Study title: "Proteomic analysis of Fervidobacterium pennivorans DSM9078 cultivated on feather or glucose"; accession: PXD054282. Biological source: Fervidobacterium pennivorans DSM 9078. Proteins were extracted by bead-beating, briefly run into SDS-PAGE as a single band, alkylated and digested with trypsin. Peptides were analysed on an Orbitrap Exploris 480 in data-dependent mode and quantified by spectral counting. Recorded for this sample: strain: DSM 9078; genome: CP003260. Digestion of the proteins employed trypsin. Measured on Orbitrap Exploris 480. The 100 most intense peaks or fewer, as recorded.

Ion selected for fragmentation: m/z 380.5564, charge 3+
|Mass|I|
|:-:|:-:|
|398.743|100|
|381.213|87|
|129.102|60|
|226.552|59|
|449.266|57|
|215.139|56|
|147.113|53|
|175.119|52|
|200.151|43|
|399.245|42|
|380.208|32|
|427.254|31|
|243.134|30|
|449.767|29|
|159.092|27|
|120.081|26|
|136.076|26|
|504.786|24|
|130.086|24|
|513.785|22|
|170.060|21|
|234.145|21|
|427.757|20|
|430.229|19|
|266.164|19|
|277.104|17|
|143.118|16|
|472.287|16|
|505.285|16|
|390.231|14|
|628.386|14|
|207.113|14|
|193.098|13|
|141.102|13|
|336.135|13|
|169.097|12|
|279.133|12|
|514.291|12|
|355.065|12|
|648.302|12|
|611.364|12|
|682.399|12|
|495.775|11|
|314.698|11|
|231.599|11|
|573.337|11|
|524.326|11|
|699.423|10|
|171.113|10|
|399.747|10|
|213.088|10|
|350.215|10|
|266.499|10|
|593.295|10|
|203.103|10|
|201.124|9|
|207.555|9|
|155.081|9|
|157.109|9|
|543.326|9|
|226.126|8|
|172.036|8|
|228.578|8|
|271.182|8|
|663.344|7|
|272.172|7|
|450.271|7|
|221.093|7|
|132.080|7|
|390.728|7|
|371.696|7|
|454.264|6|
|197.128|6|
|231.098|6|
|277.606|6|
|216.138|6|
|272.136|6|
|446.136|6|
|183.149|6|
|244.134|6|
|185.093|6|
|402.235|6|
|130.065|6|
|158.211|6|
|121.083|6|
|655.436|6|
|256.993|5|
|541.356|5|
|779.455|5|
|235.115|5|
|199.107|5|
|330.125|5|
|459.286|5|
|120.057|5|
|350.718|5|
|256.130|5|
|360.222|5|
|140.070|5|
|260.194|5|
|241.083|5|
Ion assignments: y1-H2O (157.109); y1 (175.119); a2 (215.139); b2 (243.134); internal PAS (256.130); y7(3+) (266.164); y7(3+) M+1 (266.499); y4(2+) (271.182); y5(2+) (314.698); y6(2+) (350.215); y6(2+) M+1 (350.718); y7-NH3(2+) (390.231); y7(2+) (398.743); y7(2+) M+1 (399.245); y7(2+) M+2 (399.747); y8(2+) (449.266); y8(2+) M+1 (449.767); y8(2+) M+2 (450.271); y9-H2O(2+) (504.786); y9-H2O(2+) M+1 (505.285); y9(2+) (513.785); y9(2+) M+1 (514.291); y4-NH3 (524.326); y4 (541.356); y5-NH3 (611.364); y5 (628.386); y6-NH3 (682.399); y6 (699.423); y7-NH3 (779.455)
Best candidate: LETPASPIRR, confident
Formula: C49H86N16O15
From protein: Aminotransferase (Ferpe_1560, H9UDN4)
Location: 10-19
Organism: Fervidobacterium pennivorans
Neutral mass: 1138.647 Da
Specificity: one end was not made by the enzyme
Order not fixed by the main ion series: P7-R9